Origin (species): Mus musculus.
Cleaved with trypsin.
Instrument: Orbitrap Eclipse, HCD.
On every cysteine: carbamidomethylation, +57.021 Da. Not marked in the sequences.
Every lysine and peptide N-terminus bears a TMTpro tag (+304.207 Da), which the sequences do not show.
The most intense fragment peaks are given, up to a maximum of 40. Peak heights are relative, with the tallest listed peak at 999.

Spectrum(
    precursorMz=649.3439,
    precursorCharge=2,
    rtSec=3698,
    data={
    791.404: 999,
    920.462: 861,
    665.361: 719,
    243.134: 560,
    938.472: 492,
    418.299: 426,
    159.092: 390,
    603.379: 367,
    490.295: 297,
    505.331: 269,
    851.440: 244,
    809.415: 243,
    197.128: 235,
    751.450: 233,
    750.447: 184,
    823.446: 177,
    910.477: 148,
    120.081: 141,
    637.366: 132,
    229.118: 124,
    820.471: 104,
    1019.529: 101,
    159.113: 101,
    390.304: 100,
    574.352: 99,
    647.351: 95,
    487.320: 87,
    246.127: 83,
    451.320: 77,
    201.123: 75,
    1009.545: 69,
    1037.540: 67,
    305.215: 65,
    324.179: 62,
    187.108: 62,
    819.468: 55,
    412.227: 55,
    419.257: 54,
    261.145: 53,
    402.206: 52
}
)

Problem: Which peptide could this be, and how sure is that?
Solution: ISCWSVEL [0.99]

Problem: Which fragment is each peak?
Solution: 159.092 -> imm. W; 159.113 -> int SV-CO; 187.108 -> int SV; 201.123 -> int VE-CO; 229.118 -> int VE; 243.134 -> y2-H2O; 261.145 -> y2; 305.215 -> intact tag; 390.304 -> a1; 418.299 -> b1; 487.320 -> b2-H2O; 505.331 -> b2; 637.366 -> a3; 647.351 -> b3-H2O; 665.361 -> b3; 823.446 -> a4; 851.440 -> b4; 910.477 -> a5; 920.462 -> b5-H2O; 938.472 -> b5; 1009.545 -> a6; 1019.529 -> b6-H2O; 1037.540 -> b6

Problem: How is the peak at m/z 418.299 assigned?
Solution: m/z 418.299, ion b1, the first residue (I), charge 1+.

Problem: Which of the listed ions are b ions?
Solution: b1, b2, b3, b4, b5 and b6.

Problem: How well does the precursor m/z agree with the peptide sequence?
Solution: Error +1.8 ppm vs. calculated m/z 649.3427.

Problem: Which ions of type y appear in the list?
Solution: y2.